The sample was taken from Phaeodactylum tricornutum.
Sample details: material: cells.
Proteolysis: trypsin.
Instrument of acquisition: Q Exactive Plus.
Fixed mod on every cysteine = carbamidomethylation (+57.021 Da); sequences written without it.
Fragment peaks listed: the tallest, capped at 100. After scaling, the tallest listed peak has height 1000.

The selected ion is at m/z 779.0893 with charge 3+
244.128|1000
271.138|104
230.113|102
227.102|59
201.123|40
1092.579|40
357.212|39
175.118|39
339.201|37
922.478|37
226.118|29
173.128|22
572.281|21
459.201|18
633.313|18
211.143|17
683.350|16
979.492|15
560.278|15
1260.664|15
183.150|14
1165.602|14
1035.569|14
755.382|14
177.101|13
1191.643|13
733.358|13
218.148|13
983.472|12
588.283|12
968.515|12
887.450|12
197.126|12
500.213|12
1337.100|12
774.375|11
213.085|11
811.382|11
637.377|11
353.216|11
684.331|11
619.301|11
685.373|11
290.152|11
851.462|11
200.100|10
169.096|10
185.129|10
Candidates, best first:
1) AAQMGILALM[+15.9949]VHEQLGVSLLPQ	very likely
Molecular formula: C103H175N27O30S2; Monoisotopic mass: 2334.2440 Da; Precursor error: +0.9 ppm; Matched intensity: 72%; Bonds covered: 7 of 21; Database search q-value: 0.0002; Order taken from the database: A1-Q3, M4-G5, A8-Q14, L15-L19, P21-Q22
Peak labels:
ion	m/z
y2	244.128
b3	271.138
y2-17	227.102
int. SL	201.123
y3	357.212
y3-18	339.201
y2-18	226.118
int. SL-28	173.128
b6	572.281
b5	459.201
int. LP	211.143
int. LP-28	183.150
b14^2+	755.382
b7	685.373
int. AQ	200.100
int. LA	185.129